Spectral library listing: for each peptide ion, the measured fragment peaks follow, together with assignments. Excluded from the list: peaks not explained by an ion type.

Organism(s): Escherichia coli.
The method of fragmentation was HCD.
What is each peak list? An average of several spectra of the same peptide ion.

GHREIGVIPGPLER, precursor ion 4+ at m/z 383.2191
110.072 (319)(Imm-H) 112.088 (61)(Imm-R-NH3) 158.094 (78)(y1-NH3) 175.120 (674)(y1) 257.654 (592)(y4 2+) 286.152 (42)(y2-H2O) 287.137 (68)(y2-NH3) 304.163 (310)(y2)
325.674 (251)(b6 2+) 334.692 (158)(y6 2+) 375.209 (839)(b7 2+) 417.251 (762)(y3) 431.751 (398)(b8 2+) 497.273 (69)(y4-NH3) 514.302 (665)(y4) 554.297 (46)(y5-NH3)
571.322 (578)(y5) 650.341 (395)(b6) 668.378 (230)(y6) 721.416 (343)(a7) 749.410 (999)(b7) 834.493 (99)(a8) 862.495 (195)(b8)
Match confidence: 99%

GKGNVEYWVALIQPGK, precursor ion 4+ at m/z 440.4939
129.103 (321)(y1-H2O) 130.087 (100)(y1-NH3) 136.077 (438)(Imm-Y) 147.114 (178)(y1) 159.093 (743)(Imm-W) 186.125 (175)(b2) 204.136 (300)(y2) 226.120 (337)(b3-NH3)
301.189 (999)(y3) 339.206 (204)(int IQP) 357.191 (138)(b4) 411.237 (183)(y4-H2O) 412.221 (309)(y4-NH3) 456.259 (179)(b5) 542.333 (113)(y5) 585.303 (96)(b6)
655.418 (102)(y6) 726.457 (190)(y7) 748.365 (93)(b7) 825.525 (93)(y8) 934.448 (105)(b8) 1104.552 (92)(b10)
Match confidence: 99%